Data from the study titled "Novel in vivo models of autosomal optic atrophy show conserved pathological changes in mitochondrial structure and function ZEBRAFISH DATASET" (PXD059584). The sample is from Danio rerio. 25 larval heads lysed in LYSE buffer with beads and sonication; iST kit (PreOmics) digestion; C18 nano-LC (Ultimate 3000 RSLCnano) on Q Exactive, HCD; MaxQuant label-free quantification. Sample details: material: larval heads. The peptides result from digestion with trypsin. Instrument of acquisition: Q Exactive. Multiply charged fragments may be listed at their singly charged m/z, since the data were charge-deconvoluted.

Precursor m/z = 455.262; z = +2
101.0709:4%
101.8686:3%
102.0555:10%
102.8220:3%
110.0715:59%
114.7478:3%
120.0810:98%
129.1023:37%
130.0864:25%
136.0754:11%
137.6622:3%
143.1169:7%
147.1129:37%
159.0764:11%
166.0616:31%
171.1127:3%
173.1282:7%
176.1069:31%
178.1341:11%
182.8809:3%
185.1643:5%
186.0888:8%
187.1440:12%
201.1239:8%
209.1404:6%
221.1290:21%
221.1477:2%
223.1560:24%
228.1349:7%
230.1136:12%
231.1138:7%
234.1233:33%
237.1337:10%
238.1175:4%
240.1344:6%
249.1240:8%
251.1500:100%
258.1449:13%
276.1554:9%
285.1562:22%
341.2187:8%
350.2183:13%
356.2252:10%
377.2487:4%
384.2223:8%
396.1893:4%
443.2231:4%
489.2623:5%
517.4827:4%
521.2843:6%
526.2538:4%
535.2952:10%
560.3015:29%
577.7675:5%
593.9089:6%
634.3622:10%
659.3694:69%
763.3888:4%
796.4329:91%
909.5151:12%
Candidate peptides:
1. LHVANVEK: 99%
Formula: C40H68N12O12
Theoretical neutral mass: 908.5080 Da
Organism: Danio rerio
Precursor neutral mass: 908.509 Da
Peak labels:
101.0709:4% <none>
101.8686:3% <none>
102.0555:10% <imm(E)>
102.8220:3% <none>
110.0715:59% <imm(H)>
114.7478:3% <none>
120.0810:98% <none>
129.1023:37% <y1-H2O>
130.0864:25% <y1-NH3>
136.0754:11% <none>
137.6622:3% <none>
143.1169:7% <internal-VA-CO>
147.1129:37% <y1>
159.0764:11% <none>
166.0616:31% <none>
171.1127:3% <internal-VA>
173.1282:7% <none>
176.1069:31% <none>
178.1341:11% <none>
182.8809:3% <none>
185.1643:5% <none>
186.0888:8% <internal-AN>
187.1440:12% <none>
201.1239:8% <none>
209.1404:6% <internal-HV-CO>
221.1290:21% <none>
221.1477:2% <none>
223.1560:24% <a2>
228.1349:7% <none>
230.1136:12% <none>
231.1138:7% <none>
234.1233:33% <none>
237.1337:10% <internal-HV>
238.1175:4% <none>
240.1344:6% <none>
249.1240:8% <none>
251.1500:100% <b2>
258.1449:13% <y2-H2O>
276.1554:9% <y2>
285.1562:22% <internal-VAN>
341.2187:8% <none>
350.2183:13% <b3>
356.2252:10% <none>
377.2487:4% <none>
384.2223:8% <internal-VANV>
396.1893:4% <none>
443.2231:4% <none>
489.2623:5% <y4>
517.4827:4% <none>
521.2843:6% <none>
526.2538:4% <none>
535.2952:10% <b5>
560.3015:29% <y5>
577.7675:5% <none>
593.9089:6% <none>
634.3622:10% <b6>
659.3694:69% <y6>
763.3888:4% <none>
796.4329:91% <y7>
909.5151:12% <precursor>